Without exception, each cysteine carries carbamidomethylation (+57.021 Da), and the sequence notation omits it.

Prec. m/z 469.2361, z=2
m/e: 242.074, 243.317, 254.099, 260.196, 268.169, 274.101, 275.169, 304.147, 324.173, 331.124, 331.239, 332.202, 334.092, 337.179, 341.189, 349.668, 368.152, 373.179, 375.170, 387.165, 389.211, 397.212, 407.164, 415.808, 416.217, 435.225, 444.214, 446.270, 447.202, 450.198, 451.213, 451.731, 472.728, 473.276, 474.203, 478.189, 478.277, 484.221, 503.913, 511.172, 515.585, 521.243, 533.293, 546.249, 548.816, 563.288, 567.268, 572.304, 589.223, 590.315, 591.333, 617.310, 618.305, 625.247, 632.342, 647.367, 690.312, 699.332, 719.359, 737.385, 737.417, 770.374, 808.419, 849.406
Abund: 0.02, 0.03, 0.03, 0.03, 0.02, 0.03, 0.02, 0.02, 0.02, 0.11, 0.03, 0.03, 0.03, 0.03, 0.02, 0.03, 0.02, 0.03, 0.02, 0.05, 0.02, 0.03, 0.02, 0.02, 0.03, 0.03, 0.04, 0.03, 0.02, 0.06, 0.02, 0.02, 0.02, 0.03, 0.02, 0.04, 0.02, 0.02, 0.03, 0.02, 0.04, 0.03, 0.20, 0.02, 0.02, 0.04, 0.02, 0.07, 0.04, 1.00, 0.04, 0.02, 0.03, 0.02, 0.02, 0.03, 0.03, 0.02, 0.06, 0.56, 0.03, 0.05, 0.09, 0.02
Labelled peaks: y2 = 260.20; internal SDA = 274.10; internal GSDA = 331.12; y3 = 331.24; b4-18 = 387.17; b5-18 = 474.20; y5 = 533.29; y6-18 = 572.30; b6-18 = 589.22; y6 = 590.32; y7 = 737.39; y8 = 808.42
Likeliest peptide: EAFGSDALK
Estimated confidence: confident, 99%
Modifications: none
Monoisotopic mass: 936.4553 Da
Bond coverage: 6 of 8
Protein match: Ribonuclease D (rnd, A0A0H3CAA2)
Protein positions: 354-362
Species: Caulobacter vibrioides
Precursor neutral mass: 936.458 Da
Order taken from the database: S5-D6, L8-K9

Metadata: Biological source: Caulobacter vibrioides NA1000. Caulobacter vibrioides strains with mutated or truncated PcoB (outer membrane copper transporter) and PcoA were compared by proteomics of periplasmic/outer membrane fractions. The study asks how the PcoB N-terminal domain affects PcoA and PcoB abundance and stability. Protease: trypsin. The instrument used was timsTOF Pro.